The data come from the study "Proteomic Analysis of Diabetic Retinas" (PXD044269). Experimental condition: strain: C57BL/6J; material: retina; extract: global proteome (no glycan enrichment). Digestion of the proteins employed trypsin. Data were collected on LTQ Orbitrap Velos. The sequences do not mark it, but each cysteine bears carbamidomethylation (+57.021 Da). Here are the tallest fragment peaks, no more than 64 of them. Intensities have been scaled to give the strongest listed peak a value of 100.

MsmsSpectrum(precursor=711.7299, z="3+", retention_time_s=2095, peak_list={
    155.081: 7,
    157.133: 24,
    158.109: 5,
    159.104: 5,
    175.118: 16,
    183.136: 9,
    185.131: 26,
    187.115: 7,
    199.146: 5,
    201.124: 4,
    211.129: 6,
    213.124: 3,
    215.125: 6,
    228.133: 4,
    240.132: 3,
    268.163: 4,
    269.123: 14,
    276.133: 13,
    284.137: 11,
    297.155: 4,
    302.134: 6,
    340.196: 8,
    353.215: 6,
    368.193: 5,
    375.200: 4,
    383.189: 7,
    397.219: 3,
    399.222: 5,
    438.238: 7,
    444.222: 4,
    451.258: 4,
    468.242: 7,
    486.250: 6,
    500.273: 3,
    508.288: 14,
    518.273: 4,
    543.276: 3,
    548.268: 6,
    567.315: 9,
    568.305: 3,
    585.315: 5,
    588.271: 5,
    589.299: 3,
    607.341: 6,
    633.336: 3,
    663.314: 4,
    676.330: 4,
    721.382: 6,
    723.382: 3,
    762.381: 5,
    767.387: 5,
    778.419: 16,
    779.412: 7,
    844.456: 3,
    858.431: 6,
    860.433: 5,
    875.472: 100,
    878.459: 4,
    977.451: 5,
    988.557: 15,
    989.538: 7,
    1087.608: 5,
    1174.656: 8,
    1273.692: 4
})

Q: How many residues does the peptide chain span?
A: 20 residues in total.

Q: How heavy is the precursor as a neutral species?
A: A neutral mass of 2132.168 Da follows from (m/z − 1.00728) × 3.

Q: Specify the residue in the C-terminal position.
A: It is arginine (R).

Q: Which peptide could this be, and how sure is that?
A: ALVDSVFQVSVLPGNVGYLR
Probability: 99%
Close rivals: nothing close

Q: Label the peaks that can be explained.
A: 175.118 is y1, 451.258 is y3, 508.288 is y4, 778.419 is y7, 875.472 is y8, 438.238 is y8^2, 988.557 is y9, 1087.608 is y10, 1174.656 is y11, 185.131 is b2, 399.222 is b4, 486.250 is b5, 585.315 is b6, 858.431 is y8-17, 468.242 is b5-18, 567.315 is b6-18, 157.133 is a2, 155.081 is PG internal, 228.133 is QV internal, 268.163 is LPG internal, 269.123 is PGN internal, 276.133 is FQ internal, 302.134 is VDS internal, 368.193 is PGNV internal, 375.200 is VFQ internal, 588.271 is PGNVGY internal

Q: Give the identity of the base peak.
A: m/z 875.472 is due to y8, that is, the last 8 residues (PGNVGYLR), charge 1+.